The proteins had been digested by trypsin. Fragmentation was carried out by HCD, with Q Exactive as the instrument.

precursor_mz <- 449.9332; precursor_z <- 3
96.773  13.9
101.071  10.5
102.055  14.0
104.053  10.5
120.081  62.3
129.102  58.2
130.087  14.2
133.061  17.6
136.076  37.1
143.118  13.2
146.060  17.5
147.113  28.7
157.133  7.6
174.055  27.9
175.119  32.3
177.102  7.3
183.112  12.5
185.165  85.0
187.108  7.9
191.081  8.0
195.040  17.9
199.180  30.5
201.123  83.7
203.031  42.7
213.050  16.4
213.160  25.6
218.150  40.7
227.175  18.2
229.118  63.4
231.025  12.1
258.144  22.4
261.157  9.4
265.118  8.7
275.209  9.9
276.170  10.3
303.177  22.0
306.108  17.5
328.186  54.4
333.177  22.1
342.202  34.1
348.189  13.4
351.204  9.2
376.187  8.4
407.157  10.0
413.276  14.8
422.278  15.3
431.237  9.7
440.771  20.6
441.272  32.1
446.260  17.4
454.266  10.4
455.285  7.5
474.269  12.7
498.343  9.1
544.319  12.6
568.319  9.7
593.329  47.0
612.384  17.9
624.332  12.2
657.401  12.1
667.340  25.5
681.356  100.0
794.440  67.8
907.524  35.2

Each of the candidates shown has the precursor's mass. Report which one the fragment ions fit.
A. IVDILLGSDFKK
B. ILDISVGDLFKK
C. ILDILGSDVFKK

Selected: A, IVDILLGSDFKK.

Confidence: almost certain
Ion assignments: 147.113: y1, 275.209: y2, 422.278: y3, 624.332: y5, 681.356: y6, 794.440: y7, 907.524: y8, 454.266: y8 2+, 568.319: y10 2+, 213.160: b2, 328.186: b3, 441.272: b4, 129.102: y1-H2O, 130.087: y1-NH3, 185.165: a2, 413.276: a4, 258.144: internal-LGS, 342.202: internal-DIL, 407.157: internal-GSDF, 455.285: internal-DILL, 120.081: imm F